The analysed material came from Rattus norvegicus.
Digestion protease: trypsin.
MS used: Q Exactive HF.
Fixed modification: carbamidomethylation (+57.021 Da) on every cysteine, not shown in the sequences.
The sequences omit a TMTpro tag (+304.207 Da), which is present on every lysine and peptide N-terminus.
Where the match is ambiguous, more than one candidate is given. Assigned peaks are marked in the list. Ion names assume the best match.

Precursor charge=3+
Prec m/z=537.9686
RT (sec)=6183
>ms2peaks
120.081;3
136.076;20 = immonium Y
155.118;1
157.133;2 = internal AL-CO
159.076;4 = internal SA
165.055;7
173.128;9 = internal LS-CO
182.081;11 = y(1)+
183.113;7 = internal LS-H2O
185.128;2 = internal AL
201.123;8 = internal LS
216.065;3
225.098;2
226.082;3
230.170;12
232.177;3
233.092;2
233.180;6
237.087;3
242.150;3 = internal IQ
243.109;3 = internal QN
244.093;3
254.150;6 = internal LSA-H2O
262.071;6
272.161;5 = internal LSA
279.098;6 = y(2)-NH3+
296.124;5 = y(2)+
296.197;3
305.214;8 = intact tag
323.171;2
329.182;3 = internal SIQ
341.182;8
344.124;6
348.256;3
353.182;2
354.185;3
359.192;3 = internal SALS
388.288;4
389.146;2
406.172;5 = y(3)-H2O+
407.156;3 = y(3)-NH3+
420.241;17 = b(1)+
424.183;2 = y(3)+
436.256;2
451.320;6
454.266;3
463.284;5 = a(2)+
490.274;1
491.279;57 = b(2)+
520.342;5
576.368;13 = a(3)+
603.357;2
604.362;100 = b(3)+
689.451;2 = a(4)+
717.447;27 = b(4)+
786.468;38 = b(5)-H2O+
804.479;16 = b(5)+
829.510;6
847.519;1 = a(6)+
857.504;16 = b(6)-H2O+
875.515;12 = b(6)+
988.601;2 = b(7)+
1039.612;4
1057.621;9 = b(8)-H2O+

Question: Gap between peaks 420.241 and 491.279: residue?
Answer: The step is 71.038; alanine (A) has residue mass 71.037 and matches it.

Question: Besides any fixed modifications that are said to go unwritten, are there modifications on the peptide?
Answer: Nope.

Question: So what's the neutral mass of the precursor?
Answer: In daltons, 1610.884, from (m/z − 1.00728) × 3.

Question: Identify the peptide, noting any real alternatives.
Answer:
  DALLSALSIQNY, 0.99

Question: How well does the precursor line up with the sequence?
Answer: Theoretical m/z 537.9686; mass error 0.0 ppm.